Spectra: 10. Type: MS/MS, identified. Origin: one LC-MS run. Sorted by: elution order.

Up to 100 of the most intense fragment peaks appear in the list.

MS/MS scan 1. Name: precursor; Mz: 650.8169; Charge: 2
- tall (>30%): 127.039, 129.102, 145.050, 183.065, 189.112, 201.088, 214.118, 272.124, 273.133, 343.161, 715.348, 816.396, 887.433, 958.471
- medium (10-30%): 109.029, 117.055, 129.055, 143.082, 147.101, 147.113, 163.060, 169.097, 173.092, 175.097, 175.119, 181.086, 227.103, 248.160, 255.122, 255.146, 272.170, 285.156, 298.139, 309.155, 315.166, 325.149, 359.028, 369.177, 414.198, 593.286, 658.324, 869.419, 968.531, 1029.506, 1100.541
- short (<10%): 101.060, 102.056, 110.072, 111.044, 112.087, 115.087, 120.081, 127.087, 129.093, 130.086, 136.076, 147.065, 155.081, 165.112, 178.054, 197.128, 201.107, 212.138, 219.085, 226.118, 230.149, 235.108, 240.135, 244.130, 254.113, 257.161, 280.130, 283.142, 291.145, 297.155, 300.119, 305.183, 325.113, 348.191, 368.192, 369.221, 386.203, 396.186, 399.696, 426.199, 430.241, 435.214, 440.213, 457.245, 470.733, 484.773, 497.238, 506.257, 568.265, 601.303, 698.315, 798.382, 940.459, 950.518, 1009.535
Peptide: AEAAAATGGGNSAPR
Reliability: confident, 99%
Elemental formula: C51H85N19O21
Observed mass: 1299.619 Da
Matched peaks:
| m/z | ion |
|---|---|
| 102.06 | imm(E) |
| 112.09 | imm(R-NH3) |
| 115.09 | AA-CO internal |
| 143.08 | AA internal |
| 169.10 | AP internal |
| 173.09 | a2 |
| 175.12 | y1 |
| 201.09 | b2 |
| 214.12 | AAA internal |
| 244.13 | a3 |
| 254.11 | b3-H2O |
| 255.15 | y2-NH3 |
| 272.12 | b3 |
| 272.17 | y2 |
| 285.16 | AAAA internal |
| 315.17 | a4 |
| 325.15 | b4-H2O |
| 343.16 | b4 |
| 386.20 | a5 |
| 396.19 | b5-H2O |
| 399.70 | y9-H2O++ |
| 414.20 | b5 |
| 430.24 | y4 |
| 435.21 | y10-H2O++ |
| 470.73 | y11-H2O++ |
| 506.26 | y12-H2O++ |
| 601.30 | y6 |
| 658.32 | y7 |
| 698.32 | y8-NH3 |
| 715.35 | y8 |
| 798.38 | y9-H2O |
| 816.40 | y9 |
| 869.42 | y10-H2O |
| 887.43 | y10 |
| 940.46 | y11-H2O |
| 958.47 | y11 |
| 1029.51 | y12 |
| 1100.54 | y13 |

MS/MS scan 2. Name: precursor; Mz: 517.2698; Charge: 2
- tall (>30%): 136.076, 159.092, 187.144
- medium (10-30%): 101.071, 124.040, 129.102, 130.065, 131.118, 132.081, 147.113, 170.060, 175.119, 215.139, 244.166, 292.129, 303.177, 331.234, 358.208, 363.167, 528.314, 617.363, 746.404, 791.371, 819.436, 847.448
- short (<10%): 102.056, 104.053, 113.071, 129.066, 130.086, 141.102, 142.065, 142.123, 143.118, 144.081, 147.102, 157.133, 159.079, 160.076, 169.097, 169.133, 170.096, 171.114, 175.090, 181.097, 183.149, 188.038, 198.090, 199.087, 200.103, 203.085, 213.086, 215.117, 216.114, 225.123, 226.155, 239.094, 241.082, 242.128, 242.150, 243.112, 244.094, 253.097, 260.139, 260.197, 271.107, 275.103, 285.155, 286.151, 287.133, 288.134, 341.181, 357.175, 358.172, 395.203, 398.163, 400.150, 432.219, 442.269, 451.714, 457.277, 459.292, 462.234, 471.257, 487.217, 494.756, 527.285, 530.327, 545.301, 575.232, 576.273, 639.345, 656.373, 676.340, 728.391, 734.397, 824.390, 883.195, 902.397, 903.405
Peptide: WTESAQALK
Reliability: confident, 99%
Elemental formula: C46H72N12O15
Observed mass: 1032.525 Da
Matched peaks:
| m/z | ion |
|---|---|
| 101.07 | imm(Q) |
| 102.06 | imm(E) |
| 129.10 | y1-H2O |
| 130.09 | y1-NH3 |
| 147.11 | y1 |
| 159.09 | imm(W) |
| 260.14 | a2 |
| 260.20 | y2 |
| 287.13 | SAQ internal |
| 288.13 | b2 |
| 331.23 | y3 |
| 358.17 | SAQA internal |
| 442.27 | y4-NH3 |
| 459.29 | y4 |
| 530.33 | y5 |
| 617.36 | y6 |
| 728.39 | y7-H2O |
| 746.40 | y7 |
| 847.45 | y8 |
Likely co-fragmented peptide: TIYQAVNPK, 2+, precursor 517.29. Ions: b2 215.14, y2 244.17, y3 358.21, y4 457.28, y5 528.31, y6 656.37, y7 819.44

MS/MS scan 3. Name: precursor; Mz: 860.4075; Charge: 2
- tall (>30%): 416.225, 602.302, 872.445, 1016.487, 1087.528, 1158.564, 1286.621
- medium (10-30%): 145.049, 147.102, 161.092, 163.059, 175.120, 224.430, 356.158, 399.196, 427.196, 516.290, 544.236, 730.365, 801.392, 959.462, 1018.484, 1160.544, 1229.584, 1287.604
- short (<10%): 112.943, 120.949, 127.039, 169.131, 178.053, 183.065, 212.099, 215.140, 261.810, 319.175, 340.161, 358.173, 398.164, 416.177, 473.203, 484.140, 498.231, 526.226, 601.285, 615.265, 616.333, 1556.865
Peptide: TSSGTGAAAGSAAQWPSGR
Reliability: confident, 99%
Elemental formula: C70H110N24O27
Observed mass: 1718.800 Da
Matched peaks:
| m/z | ion |
|---|---|
| 161.09 | a2 |
| 175.12 | y1 |
| 319.18 | y3 |
| 358.17 | SAAQ internal |
| 399.20 | y4-NH3 |
| 416.18 | b5-H2O |
| 416.23 | y4 |
| 473.20 | b6-H2O |
| 544.24 | b7-H2O |
| 602.30 | y5 |
| 615.27 | b8-H2O |
| 730.37 | y6 |
| 801.39 | y7 |
| 872.45 | y8 |
| 959.46 | y9 |
| 1016.49 | y10 |
| 1087.53 | y11 |
| 1158.56 | y12 |
| 1229.58 | y13 |
| 1286.62 | y14 |

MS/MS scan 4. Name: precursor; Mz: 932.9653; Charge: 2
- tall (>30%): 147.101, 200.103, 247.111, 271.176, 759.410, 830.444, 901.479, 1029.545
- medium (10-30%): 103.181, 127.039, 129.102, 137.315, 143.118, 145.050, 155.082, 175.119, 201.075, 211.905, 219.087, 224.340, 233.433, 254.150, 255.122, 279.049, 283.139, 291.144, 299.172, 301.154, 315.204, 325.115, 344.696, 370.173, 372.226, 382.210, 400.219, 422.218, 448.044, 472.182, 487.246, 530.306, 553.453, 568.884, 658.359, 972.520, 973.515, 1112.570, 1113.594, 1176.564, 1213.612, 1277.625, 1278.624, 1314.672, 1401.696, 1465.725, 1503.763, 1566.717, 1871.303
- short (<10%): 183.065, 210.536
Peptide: AGAVTSTTM(+15.99)GAAATGAGALNR
Reliability: confident, 99%
Elemental formula: C74H129N25O29S
Observed mass: 1863.916 Da
Matched peaks:
| m/z | ion |
|---|---|
| 175.12 | y1 |
| 200.10 | b3 |
| 271.18 | a4 |
| 299.17 | b4 |
| 372.23 | a5 |
| 382.21 | b5-H2O |
| 400.22 | b5 |
| 487.25 | b6 |
| 530.31 | y5 |
| 658.36 | y7 |
| 759.41 | y8 |
| 830.44 | y9 |
| 901.48 | y10 |
| 972.52 | y11 |
| 973.52 | y11 13C |
| 1029.55 | y12 |
| 1176.56 | y13 |
| 1277.63 | y14 |
| 1278.62 | y14 13C |
| 1314.67 | y15-CH4SO |
| 1465.73 | y16 |

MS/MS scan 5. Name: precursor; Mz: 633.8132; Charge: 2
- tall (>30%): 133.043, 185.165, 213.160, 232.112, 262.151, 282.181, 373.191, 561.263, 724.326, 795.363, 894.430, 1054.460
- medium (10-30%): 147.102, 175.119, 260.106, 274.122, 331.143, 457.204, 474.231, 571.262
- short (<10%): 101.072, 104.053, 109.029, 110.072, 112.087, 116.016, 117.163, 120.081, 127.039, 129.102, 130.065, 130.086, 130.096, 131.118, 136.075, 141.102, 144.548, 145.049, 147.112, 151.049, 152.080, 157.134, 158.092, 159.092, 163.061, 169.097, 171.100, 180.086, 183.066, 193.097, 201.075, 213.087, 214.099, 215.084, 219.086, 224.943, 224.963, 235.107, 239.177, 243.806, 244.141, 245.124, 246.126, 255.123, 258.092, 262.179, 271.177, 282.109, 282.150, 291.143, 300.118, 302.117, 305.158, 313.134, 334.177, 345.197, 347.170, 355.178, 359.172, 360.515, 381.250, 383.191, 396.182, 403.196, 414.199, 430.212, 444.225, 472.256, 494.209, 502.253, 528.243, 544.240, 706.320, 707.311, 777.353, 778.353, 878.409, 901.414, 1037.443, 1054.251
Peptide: VLC(+57.02)VAYSPDSR
Reliability: confident, 99%
Elemental formula: C54H87N15O18S
Observed mass: 1265.612 Da
Matched peaks:
| m/z | ion |
|---|---|
| 112.09 | imm(R-NH3) |
| 133.04 | imm(C(cam)) |
| 136.08 | imm(Y) |
| 158.09 | y1-NH3 |
| 175.12 | y1 |
| 185.17 | a2 |
| 213.09 | PD internal |
| 213.16 | b2 |
| 232.11 | C(+57.02)V-CO internal |
| 235.11 | AY internal |
| 244.14 | y2-H2O |
| 245.12 | y2-NH3 |
| 246.13 | LC(+57.02)-CO internal |
| 260.11 | C(+57.02)V internal |
| 262.15 | y2 |
| 274.12 | LC(+57.02) internal |
| 282.11 | SPD-H2O internal |
| 300.12 | SPD internal |
| 331.14 | C(+57.02)VA internal |
| 334.18 | VAY internal |
| 345.20 | a3 |
| 355.18 | b3-H2O |
| 373.19 | b3 |
| 444.23 | LC(+57.02)VA internal |
| 457.20 | y4-NH3 |
| 472.26 | b4 |
| 474.23 | y4 |
| 494.21 | C(+57.02)VAY internal |
| 544.24 | y5-NH3 |
| 561.26 | y5 |
| 706.32 | y6-H2O |
| 724.33 | y6 |
| 777.35 | y7-H2O |
| 795.36 | y7 |
| 894.43 | y8 |
| 1037.44 | y9-NH3 |
| 1054.46 | y9 |

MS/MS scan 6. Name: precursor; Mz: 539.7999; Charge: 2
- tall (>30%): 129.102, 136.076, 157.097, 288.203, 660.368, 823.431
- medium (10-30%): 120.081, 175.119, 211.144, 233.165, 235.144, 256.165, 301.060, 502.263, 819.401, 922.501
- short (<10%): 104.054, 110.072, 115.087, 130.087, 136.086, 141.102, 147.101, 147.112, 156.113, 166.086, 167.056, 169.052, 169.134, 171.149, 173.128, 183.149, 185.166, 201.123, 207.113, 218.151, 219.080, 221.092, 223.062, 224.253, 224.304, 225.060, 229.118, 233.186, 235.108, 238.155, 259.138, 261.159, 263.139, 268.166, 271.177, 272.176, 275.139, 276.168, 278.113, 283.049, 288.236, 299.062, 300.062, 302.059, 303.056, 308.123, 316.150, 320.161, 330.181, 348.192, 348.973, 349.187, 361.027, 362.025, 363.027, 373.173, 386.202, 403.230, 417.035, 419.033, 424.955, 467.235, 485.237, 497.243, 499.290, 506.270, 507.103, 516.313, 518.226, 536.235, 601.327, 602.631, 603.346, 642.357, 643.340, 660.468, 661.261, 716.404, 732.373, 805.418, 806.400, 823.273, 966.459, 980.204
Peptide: GVVYGSLDIR
Reliability: confident, 99%
Elemental formula: C48H79N13O15
Observed mass: 1077.585 Da
Matched peaks:
| m/z | ion |
|---|---|
| 129.10 | a2 |
| 136.08 | imm(Y) |
| 157.10 | b2 |
| 173.13 | SL-CO internal |
| 175.12 | y1 |
| 201.12 | SL internal |
| 221.09 | YG internal |
| 229.12 | LD internal |
| 235.14 | VY-CO internal |
| 238.16 | b3-H2O |
| 256.17 | b3 |
| 263.14 | VY internal |
| 271.18 | y2-NH3 |
| 288.20 | y2 |
| 308.12 | YGS internal |
| 316.15 | SLD internal |
| 320.16 | VYG internal |
| 373.17 | GSLD internal |
| 386.20 | y3-NH3 |
| 403.23 | y3 |
| 499.29 | y4-NH3 |
| 516.31 | y4 |
| 603.35 | y5 |
| 642.36 | y6-H2O |
| 643.34 | y6-NH3 |
| 660.37 | y6 |
| 805.42 | y7-H2O |
| 806.40 | y7-NH3 |
| 823.43 | y7 |
| 922.50 | y8 |
Likely co-fragmented peptide: LFSMVPETR, 2+, precursor 540.28. Ions: b2 261.16, y2 276.17, b3 348.19, y4 502.26, y5 601.33, y6 732.37, y7 819.40

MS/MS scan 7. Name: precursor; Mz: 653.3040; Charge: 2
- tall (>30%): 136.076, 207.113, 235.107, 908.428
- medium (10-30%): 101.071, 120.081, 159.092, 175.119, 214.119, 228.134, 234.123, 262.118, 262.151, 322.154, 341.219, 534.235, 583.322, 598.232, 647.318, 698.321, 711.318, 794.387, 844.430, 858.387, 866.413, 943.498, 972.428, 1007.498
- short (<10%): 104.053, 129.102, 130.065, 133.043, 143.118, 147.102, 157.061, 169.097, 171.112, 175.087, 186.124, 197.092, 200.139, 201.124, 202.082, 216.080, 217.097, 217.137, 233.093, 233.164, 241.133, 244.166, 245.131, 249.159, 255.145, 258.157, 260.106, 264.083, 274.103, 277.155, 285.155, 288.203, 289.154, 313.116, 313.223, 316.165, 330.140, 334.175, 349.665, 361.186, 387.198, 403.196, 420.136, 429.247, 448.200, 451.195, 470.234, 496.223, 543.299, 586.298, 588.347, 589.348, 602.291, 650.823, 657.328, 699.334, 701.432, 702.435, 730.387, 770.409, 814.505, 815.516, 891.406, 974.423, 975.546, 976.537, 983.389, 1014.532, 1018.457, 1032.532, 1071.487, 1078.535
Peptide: YAVNFLM(+15.99)EM(+15.99)R
Reliability: confident, 99%
Elemental formula: C57H88N14O17S2
Observed mass: 1304.593 Da
Matched peaks:
| m/z | ion |
|---|---|
| 104.05 | imm(M) |
| 120.08 | imm(F) |
| 136.08 | imm(Y) |
| 143.12 | AV-CO internal |
| 171.11 | AV internal |
| 175.12 | y1 |
| 186.12 | VN-CO internal |
| 207.11 | a2 |
| 214.12 | VN internal |
| 217.10 | b2-H2O |
| 234.12 | NF-CO internal |
| 235.11 | b2 |
| 258.16 | y2-CH4SO |
| 262.12 | NF internal |
| 285.16 | AVN internal |
| 316.17 | b3-H2O |
| 322.15 | y2 |
| 334.18 | b3 |
| 361.19 | VNF internal |
| 387.20 | y3-CH4SO |
| 451.20 | y3 |
| 534.24 | y4-CH4SO |
| 598.23 | y4 |
| 647.32 | y5-CH4SO |
| 711.32 | y5 |
| 794.39 | y6-CH4SO |
| 858.39 | y6 |
| 908.43 | y7-CH4SO |
| 972.43 | y7 |
| 1007.50 | y8-CH4SO |
| 1071.49 | y8 |
| 1078.54 | y9-CH4SO |

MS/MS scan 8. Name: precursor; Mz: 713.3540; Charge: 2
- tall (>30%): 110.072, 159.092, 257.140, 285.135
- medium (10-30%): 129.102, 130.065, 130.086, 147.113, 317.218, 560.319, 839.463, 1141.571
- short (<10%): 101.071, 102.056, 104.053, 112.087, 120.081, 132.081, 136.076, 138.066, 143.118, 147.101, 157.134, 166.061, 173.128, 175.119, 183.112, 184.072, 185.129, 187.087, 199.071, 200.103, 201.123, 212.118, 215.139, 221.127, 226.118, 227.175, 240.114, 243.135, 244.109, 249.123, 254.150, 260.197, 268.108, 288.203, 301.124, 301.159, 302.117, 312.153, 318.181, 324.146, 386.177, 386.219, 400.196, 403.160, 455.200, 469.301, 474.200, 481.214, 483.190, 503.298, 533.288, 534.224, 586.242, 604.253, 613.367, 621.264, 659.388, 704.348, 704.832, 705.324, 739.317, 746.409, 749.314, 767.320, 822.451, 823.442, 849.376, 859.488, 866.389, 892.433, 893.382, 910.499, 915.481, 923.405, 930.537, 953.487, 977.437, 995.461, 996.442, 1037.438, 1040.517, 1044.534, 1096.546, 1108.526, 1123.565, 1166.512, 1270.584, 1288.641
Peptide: HFTSMYVGWGIK
Reliability: confident, 99%
Elemental formula: C68H96N16O16S
Observed mass: 1424.693 Da
Matched peaks:
| m/z | ion |
|---|---|
| 104.05 | imm(M) |
| 110.07 | imm(H) |
| 120.08 | imm(F) |
| 129.10 | y1-H2O |
| 130.09 | y1-NH3 |
| 136.08 | imm(Y) |
| 147.11 | y1 |
| 159.09 | imm(W) |
| 221.13 | FT-CO internal |
| 244.11 | GW internal |
| 249.12 | FT internal |
| 257.14 | a2 |
| 260.20 | y2 |
| 285.14 | b2 |
| 317.22 | y3 |
| 400.20 | VGWG internal |
| 455.20 | b4-H2O |
| 481.21 | SMYV internal |
| 483.19 | TSMY internal |
| 503.30 | y4 |
| 560.32 | y5 |
| 586.24 | b5-H2O |
| 604.25 | b5 |
| 659.39 | y6 |
| 704.35 | p-H2O++ |
| 749.31 | b6-H2O |
| 767.32 | b6 |
| 822.45 | y7 |
| 866.39 | b7 |
| 923.41 | b8 |
| 953.49 | y8 |
| 1040.52 | y9 |
| 1123.57 | y10-H2O |
| 1141.57 | y10 |
| 1166.51 | b10 |
| 1288.64 | y11 |

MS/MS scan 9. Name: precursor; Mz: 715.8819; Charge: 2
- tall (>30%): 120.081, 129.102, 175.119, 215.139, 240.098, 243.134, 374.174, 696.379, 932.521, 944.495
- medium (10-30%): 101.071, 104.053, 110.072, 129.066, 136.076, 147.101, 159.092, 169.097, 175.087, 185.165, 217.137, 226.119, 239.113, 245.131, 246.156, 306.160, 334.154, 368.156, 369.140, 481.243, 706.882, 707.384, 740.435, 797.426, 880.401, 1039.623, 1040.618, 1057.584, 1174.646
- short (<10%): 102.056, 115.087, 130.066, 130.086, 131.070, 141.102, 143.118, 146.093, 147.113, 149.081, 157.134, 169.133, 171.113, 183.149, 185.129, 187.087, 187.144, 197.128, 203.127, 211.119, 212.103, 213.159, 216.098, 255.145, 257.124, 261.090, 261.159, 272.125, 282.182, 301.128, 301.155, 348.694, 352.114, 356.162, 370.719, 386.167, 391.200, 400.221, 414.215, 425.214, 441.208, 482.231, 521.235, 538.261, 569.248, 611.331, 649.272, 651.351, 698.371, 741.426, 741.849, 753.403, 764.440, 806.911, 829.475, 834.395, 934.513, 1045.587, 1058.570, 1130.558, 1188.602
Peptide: LEMIFTPAAGGAPR
Reliability: fairly confident, 90%
Elemental formula: C64H103N17O18S
Observed mass: 1429.749 Da
Matched peaks:
| m/z | ion |
|---|---|
| 102.06 | imm(E) |
| 104.05 | imm(M) |
| 120.08 | imm(F) |
| 175.12 | y1 |
| 215.14 | a2 |
| 226.12 | GAP internal |
| 243.13 | b2 |
| 255.15 | y2-NH3 |
| 348.69 | y8++ |
| 356.16 | b3-H2O |
| 374.17 | b3 |
| 425.21 | PAAGGA internal |
| 696.38 | y8 |
| 797.43 | y9 |
| 944.50 | y10 |
| 1057.58 | y11 |
Likely co-fragmented peptide: QQELPALIYEAR, 2+, precursor 715.89. Ions: y2 246.16, b2 257.12, b3 386.17, y4 538.26, y5 651.35, y8 932.52, y10 1174.65

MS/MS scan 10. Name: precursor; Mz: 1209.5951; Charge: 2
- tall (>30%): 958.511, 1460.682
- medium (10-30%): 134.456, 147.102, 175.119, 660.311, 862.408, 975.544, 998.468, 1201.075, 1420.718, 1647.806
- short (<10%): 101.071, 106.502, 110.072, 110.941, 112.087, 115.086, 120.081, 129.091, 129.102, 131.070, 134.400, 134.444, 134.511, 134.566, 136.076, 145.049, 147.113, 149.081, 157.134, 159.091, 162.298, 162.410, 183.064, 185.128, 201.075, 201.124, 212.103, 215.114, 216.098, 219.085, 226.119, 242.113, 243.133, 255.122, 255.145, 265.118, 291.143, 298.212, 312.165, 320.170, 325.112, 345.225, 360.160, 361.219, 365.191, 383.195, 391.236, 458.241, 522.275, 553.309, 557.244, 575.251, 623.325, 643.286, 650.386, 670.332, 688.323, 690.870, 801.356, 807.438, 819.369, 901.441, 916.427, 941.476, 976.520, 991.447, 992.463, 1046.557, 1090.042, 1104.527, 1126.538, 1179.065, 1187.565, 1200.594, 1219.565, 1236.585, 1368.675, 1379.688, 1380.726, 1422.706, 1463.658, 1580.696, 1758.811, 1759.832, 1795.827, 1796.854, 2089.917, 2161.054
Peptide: (+42.01)-AQPQRPYDALYDPNFTVAGPR
Reliability: fairly confident, 90%
Elemental formula: C109H160N30O33
Observed mass: 2417.176 Da
Matched peaks:
| m/z | ion |
|---|---|
| 101.07 | imm(Q) |
| 112.09 | imm(R-NH3) |
| 120.08 | imm(F) |
| 136.08 | imm(Y) |
| 175.12 | y1 |
| 226.12 | AGP internal |
| 242.11 | b2 |
| 255.15 | y2-NH3 |
| 312.17 | y3-NH3 |
| 623.33 | b5 |
| 941.48 | y9-NH3 |
| 958.51 | y9 |
| 998.47 | b8 |
| 1200.59 | p-H2O++ |
| 1201.08 | p-NH3++ |
| 1219.57 | y11-NH3 |
| 1420.72 | y13 |
| 1460.68 | b12 |

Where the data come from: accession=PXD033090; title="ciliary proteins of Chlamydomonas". The sample under study is from Chlamydomonas reinhardtii. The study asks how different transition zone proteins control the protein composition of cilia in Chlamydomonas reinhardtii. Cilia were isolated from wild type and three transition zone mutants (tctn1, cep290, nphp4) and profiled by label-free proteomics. Experimental condition: strain: 21gr (CC-1690, mt+); genotype: wild type; material: cilia. The proteins were cleaved with trypsin. Instrument: Q Exactive HF; fragmentation: HCD.